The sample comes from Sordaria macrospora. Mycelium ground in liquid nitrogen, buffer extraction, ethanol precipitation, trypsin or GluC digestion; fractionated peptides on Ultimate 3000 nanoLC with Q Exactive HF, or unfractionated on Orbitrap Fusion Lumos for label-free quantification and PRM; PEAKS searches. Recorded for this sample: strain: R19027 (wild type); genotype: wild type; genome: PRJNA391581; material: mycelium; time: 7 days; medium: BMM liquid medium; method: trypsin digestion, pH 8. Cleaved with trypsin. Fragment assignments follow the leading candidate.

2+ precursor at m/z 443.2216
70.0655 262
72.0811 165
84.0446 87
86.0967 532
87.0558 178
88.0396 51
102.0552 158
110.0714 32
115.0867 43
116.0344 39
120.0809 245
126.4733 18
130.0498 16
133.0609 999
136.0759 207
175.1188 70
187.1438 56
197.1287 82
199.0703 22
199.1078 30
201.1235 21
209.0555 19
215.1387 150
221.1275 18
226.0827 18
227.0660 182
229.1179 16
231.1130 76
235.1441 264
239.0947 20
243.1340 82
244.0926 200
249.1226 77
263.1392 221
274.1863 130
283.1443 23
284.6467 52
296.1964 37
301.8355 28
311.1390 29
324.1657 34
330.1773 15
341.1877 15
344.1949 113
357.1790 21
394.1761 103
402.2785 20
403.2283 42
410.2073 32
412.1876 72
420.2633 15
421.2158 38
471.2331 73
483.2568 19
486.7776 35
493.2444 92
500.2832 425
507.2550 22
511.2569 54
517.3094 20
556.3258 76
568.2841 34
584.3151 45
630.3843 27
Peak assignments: 133.0609 [y1], 263.1392 [b2], 410.2073 [b3], 511.2569 [b4], 116.0344 [y1-NH3], 244.0926 [y2-H2O], 357.1790 [y3-H2O], 493.2444 [b4-H2O], 235.1441 [a2], 483.2568 [a4], 187.1438 [TL-CO internal], 197.1287 [TL-H2O internal], 215.1387 [TL internal], 221.1275 [FT-CO internal], 231.1130 [FT-H2O internal], 243.1340 [LE internal], 249.1226 [FT internal], 283.1443 [YF-CO internal], 311.1390 [YF internal], 394.1761 [YFT-H2O internal], 412.1876 [YFT internal], 72.0811 [imm(V)], 84.0446 [imm(E-H2O)], 86.0967 [imm(L/I)], 87.0558 [imm(N)], 102.0552 [imm(E)], 120.0809 [imm(F)], 136.0759 [imm(Y)]
Putative peptide: VYFTLEN (confidence 75%)
Probably mixed in: SVHFLPFPEVR (3+, m/z 443.24): 175.1188 [y1], 274.1863 [y2], 324.1657 [b3], 403.2283 [y3], 471.2331 [b4], 500.2832 [y4], 584.3151 [b5]